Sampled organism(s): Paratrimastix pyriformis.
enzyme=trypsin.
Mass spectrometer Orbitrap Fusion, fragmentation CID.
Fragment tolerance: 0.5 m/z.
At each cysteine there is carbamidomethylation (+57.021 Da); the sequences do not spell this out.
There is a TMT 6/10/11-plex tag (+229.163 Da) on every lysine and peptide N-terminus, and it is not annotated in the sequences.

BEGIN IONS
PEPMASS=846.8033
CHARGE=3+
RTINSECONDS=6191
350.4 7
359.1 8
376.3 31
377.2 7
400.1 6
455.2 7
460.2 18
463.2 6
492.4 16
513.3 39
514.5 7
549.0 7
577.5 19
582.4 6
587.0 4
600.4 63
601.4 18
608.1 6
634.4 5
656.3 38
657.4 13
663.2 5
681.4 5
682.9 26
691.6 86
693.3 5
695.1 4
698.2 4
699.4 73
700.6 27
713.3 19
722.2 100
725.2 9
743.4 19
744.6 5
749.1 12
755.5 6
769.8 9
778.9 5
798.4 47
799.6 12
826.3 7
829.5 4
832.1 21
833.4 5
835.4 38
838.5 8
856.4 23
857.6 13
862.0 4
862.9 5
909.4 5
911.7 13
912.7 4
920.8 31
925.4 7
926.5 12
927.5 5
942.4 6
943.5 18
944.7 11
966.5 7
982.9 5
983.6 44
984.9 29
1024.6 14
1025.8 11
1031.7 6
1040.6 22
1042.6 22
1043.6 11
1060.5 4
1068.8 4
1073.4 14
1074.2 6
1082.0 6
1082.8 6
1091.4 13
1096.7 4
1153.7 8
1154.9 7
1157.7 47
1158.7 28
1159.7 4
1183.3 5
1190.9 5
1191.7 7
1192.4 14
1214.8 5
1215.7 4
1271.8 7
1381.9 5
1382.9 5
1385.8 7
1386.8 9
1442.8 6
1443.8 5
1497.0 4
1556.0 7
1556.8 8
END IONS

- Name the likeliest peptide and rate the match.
  ETPVSLSVDGGNGLGQVVSHK, probability 0.99

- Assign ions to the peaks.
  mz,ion
359.1,b1
376.3,y1
377.2,y1 13C
460.2,b2
492.4,y7^2+
513.3,y2
514.5,y2 13C
549.0,y8^2+
577.5,y9^2+
582.4,y3-18
600.4,y3
601.4,y3 13C
634.4,y10^2+
656.3,b4
657.4,b4 13C
681.4,y4-18
682.9,y12-17^2+ or y12-18^2+
691.6,y12^2+
693.3,b12^2+
699.4,y4
713.3,b13-18^2+ or b13-17^2+
722.2,b13^2+
743.4,b5
744.6,b5 13C
749.1,y13^2+
798.4,y5 or y14^2+
838.5,b6-18
856.4,b6
911.7,b17-18^2+
920.8,b17^2+
926.5,y6
927.5,y6 13C
943.5,b7
944.7,b7 13C
983.6,y7
1024.6,b8-18
1025.8,b8-18 13C
1040.6,y19^2+
1042.6,b8
1043.6,b8 13C
1096.7,y8
1153.7,y9
1154.9,y9 13C
1157.7,b9
1158.7,b9 13C
1214.8,b10
1215.7,b10 13C
1271.8,b11
1381.9,y12
1382.9,y12 13C
1385.8,b12
1442.8,b13
1443.8,b13 13C

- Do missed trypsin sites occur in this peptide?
  No, none.

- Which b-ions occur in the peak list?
  b1, b2, b4, b5, b6, b7, b8, b9, b10, b11, b12, b13 and b17.

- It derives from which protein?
  Malate dehydrogenase (PAPYR_213, A0ABQ8UWY7), residues 790 to 810.